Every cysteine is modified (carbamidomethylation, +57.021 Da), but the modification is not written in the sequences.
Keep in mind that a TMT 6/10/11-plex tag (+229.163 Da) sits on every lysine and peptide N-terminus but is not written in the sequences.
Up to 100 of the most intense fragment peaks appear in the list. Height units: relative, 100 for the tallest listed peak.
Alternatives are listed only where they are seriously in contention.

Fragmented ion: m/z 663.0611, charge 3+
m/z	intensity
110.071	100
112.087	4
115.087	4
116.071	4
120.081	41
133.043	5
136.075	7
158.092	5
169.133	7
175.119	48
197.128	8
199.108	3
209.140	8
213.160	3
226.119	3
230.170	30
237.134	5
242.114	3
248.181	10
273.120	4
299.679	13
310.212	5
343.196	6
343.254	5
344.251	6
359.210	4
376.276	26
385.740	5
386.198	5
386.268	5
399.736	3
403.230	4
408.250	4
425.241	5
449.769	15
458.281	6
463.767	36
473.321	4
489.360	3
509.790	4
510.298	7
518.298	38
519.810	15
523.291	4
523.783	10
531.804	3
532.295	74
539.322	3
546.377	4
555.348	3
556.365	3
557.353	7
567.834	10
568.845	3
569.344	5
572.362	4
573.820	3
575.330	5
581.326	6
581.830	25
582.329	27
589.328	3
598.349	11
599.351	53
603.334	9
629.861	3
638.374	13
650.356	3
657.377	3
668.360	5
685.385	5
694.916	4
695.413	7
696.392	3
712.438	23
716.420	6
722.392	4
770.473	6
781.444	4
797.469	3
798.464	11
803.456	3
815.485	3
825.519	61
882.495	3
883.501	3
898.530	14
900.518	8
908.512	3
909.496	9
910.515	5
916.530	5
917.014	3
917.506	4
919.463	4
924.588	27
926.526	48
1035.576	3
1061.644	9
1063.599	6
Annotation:
- 175.119: y1
- 403.230: y3
- 599.351: y5
- 712.438: y6
- 825.519: y7
- 924.588: y8
- 1061.644: y9
- 695.413: y12^2+
- 386.268: b1
- 598.349: b3
- 299.679: b3^2+
- 685.385: b4
- 343.196: b4^2+
- 798.464: b5
- 399.736: b5^2+
- 926.526: b6
- 463.767: b6^2+
- 532.295: b7^2+
- 581.830: b8^2+
- 638.374: b9^2+
- 694.916: b10^2+
- 158.092: y1-NH3
- 273.120: y2-NH3
- 386.198: y3-NH3
- 582.329: y5-NH3
- 581.326: b3-NH3
- 668.360: b4-NH3
- 781.444: b5-NH3
- 908.512: b6-H2O
- 909.496: b6-NH3
- 523.291: b7-H2O^2+
- 523.783: b7-NH3^2+
- 629.861: b9-NH3^2+
- 770.473: a5
- 898.530: a6
- 657.377: precursor-NH3^3+
- 169.133: int. PV-CO
- 197.128: int. PV
- 209.140: int. HV-CO
- 213.160: int. VL
- 237.134: int. HV
- 310.212: int. LPV
- 425.241: int. PVLD
- 110.071: Imm-H
- 112.087: Imm-R-NH3
- 230.170: cleaved tag
Proposed peptide: RPDSLQHVLLPVLDR (secure)
PTMs: only the fixed ones | Chemical formula: C86[13C]4H152N25[15N]O24 | Calculated monoisotopic mass: 1986.1577 Da | From protein: Complement factor D (CFD, P00746) | Position in protein: 162-176 | Species: Homo sapiens | Order taken from the database: P2-D3, P11-V12, L13-D14

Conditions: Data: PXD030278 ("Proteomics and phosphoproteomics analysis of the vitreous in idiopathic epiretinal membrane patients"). The material is from Homo sapiens. The sample: material: vitreous humor. Digested with trypsin. Peptides were fragmented with HCD and the spectra were recorded on Orbitrap Exploris 480.